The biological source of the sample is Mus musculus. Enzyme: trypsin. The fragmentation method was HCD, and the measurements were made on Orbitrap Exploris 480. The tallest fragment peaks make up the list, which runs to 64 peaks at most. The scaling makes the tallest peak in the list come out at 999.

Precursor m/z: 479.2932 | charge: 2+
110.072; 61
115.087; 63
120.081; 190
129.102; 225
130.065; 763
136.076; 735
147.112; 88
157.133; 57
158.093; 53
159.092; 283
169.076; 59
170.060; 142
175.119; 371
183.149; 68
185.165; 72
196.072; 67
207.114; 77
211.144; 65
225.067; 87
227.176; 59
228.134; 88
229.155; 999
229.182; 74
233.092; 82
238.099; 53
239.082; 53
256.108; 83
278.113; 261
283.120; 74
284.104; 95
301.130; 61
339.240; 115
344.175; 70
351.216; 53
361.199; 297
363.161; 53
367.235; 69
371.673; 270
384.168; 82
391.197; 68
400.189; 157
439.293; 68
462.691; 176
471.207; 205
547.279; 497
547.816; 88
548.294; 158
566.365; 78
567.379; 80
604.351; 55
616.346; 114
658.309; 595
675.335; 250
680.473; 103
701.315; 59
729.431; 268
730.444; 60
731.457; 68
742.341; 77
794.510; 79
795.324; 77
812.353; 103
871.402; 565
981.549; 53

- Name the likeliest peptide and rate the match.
  YNLKPIPL [firm]

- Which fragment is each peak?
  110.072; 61 ?
115.087; 63 ?
120.081; 190 ?
129.102; 225 ?
130.065; 763 ?
136.076; 735 immonium Y
147.112; 88 ?
157.133; 57 ?
158.093; 53 ?
159.092; 283 ?
169.076; 59 ?
170.060; 142 ?
175.119; 371 ?
183.149; 68 ?
185.165; 72 ?
196.072; 67 ?
207.114; 77 ?
211.144; 65 y2-H2O
225.067; 87 ?
227.176; 59 ?
228.134; 88 ?
229.155; 999 y2
229.182; 74 ?
233.092; 82 ?
238.099; 53 ?
239.082; 53 ?
256.108; 83 ?
278.113; 261 b2
283.120; 74 ?
284.104; 95 ?
301.130; 61 ?
339.240; 115 int(LKP)
344.175; 70 ?
351.216; 53 ?
361.199; 297 ?
363.161; 53 ?
367.235; 69 ?
371.673; 270 ?
384.168; 82 ?
391.197; 68 b3
400.189; 157 ?
439.293; 68 y4
462.691; 176 ?
471.207; 205 ?
547.279; 497 ?
547.816; 88 ?
548.294; 158 ?
566.365; 78 ?
567.379; 80 y5
604.351; 55 ?
616.346; 114 b5
658.309; 595 ?
675.335; 250 ?
680.473; 103 y6
701.315; 59 ?
729.431; 268 b6
730.444; 60 ?
731.457; 68 ?
742.341; 77 ?
794.510; 79 y7
795.324; 77 ?
812.353; 103 ?
871.402; 565 ?
981.549; 53 ?